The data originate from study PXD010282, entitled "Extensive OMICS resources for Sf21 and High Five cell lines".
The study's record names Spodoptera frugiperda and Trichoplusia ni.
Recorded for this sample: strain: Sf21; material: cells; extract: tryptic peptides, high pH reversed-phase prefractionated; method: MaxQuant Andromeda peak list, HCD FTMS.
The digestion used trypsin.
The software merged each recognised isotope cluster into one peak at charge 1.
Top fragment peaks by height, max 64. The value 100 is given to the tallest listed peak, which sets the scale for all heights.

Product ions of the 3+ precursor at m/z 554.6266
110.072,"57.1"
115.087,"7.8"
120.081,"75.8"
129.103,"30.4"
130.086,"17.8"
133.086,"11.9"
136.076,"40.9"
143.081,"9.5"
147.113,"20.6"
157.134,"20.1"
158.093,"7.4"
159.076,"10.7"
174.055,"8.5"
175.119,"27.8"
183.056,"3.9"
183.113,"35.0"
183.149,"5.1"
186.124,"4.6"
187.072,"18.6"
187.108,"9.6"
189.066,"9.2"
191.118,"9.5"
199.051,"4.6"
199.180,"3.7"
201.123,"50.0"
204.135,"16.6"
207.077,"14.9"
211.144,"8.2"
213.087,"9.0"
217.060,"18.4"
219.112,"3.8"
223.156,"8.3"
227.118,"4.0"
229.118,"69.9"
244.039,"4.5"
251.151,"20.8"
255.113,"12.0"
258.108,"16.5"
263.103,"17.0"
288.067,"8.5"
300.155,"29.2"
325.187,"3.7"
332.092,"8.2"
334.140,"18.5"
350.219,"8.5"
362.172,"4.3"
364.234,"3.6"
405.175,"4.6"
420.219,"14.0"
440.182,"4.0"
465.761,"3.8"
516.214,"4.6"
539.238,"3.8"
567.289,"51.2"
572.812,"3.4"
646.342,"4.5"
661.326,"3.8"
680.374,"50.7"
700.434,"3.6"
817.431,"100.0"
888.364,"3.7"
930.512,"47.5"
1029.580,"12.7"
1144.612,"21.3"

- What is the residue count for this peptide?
  The peptide is 15 residues long.

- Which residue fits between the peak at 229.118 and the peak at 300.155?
  Gap 71.037: alanine (A), residue mass 71.037.

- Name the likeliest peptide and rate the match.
  LDAAFDVLHLFGSTR
Estimated probability: 99%

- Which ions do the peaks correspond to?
  175.119 y1; 420.219 y4; 567.289 y5; 680.374 y6; 817.431 y7; 930.512 y8; 465.761 y8 2+; 1029.580 y9; 1144.612 y10; 572.812 y10 2+; 646.342 y11 2+; 229.118 b2; 300.155 b3; 158.093 y1-NH3; 201.123 a2; 115.087 int(AA-CO); 143.081 int(AA); 159.076 int(DA-CO); 187.072 int(DA); 191.118 int(AF-CO); 219.112 int(AF); 223.156 int(LH-CO); 251.151 int(LH); 258.108 int(DAA); 263.103 int(FD); 334.140 int(AFD); 350.219 int(VLH); 362.172 int(FDV); 364.234 int(LHL); 405.175 int(DAAF); 110.072 imm. H; 120.081 imm. F

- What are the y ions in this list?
  y1, y4, y5, y6, y7, y8, y9, y10 and y11.